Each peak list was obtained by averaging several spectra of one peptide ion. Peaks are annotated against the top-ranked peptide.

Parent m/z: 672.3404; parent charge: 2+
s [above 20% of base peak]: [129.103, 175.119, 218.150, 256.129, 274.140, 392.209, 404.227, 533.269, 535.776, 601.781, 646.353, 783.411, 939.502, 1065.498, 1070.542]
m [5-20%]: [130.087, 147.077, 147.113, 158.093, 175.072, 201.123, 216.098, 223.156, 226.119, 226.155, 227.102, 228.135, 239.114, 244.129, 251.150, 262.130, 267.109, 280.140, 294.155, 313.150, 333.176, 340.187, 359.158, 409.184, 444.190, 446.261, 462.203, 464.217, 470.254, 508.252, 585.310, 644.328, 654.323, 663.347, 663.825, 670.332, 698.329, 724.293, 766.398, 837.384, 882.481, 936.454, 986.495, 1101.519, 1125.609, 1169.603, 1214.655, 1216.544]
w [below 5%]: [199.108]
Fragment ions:
- 175.12: y1
- 404.23: y4
- 533.27: y5
- 646.35: y6
- 783.41: y7
- 392.21: y7^2
- 882.48: y8
- 939.50: y9
- 470.25: y9^2
- 1070.54: y10
- 535.78: y10^2
- 585.31: y11^2
- 175.07: b2
- 274.14: b3
- 462.20: b5
- 698.33: b7
- 158.09: y1-NH3
- 256.13: b3-H2O
- 444.19: b5-H2O
- 147.08: a2
- 670.33: a7
- 663.83: p-NH3^2
- 223.16: int(HI-CO)
- 251.15: int(HI)
- 294.16: int(GVH)
- 359.16: int(ESAA)
Putative peptide: SSVMGVHIESAAR - 0.99
Calculated monoisotopic mass: 1342.6663 Da
Cleavages seen: 9 of 12
From protein: L(+)-tartrate dehydratase subunit alpha (ttdA, P05847)
Position in protein: 252-264
Protein's organism: Escherichia coli
Order taken from the database: S10-A12

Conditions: The sample was sourced from Escherichia coli. The peptide ions were fragmented by HCD.